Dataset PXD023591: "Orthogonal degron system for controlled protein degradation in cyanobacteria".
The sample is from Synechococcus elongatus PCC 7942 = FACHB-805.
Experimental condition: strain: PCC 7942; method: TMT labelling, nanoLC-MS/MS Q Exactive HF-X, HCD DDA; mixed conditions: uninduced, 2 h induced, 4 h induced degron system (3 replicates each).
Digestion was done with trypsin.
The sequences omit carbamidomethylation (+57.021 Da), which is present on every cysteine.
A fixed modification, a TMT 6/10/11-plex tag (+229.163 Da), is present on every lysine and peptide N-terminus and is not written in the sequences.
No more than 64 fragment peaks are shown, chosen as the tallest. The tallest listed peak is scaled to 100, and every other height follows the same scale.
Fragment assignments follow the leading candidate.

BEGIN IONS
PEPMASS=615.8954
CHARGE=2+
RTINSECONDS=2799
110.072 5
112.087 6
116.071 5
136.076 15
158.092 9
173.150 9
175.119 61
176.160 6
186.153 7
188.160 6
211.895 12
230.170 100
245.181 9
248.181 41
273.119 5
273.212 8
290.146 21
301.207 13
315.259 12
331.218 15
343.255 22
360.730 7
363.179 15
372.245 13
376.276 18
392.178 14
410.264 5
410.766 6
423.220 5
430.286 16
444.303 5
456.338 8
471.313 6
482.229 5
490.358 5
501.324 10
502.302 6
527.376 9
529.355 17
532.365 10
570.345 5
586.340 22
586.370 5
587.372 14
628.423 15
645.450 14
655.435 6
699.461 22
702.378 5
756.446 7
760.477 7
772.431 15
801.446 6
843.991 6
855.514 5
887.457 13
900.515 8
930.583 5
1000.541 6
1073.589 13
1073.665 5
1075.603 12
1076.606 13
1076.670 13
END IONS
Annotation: cleaved tag = 230.170, a_1 = 273.212, b_1 = 301.207, b_2 = 372.245, y_1 = 376.276, b_3 = 471.313, y_3 = 532.365, b_4 = 586.340, y_4-NH3 = 628.423, y_4 = 645.450, b_6 = 756.446, y_5 = 760.477, b_7 = 855.514, y_7 = 930.583
Candidate: AAVDLGVK, 0.99
Modified residues: only the fixed ones; Calculated monoisotopic mass: 1229.7749 Da; Mass error: +1.1 ppm; Explained intensity: 30%; Bond coverage: 7 of 7; Order not shown by the fragments: none
Likely also present: TVVVAIEDR, charge 2, m/z 615.87; its peaks: y_1 = 175.119, y_2 = 290.146, b_2 = 430.286, b_3 = 529.355, b_5 = 699.461, y_6 = 702.378, y_7 = 801.446, y_8 = 900.515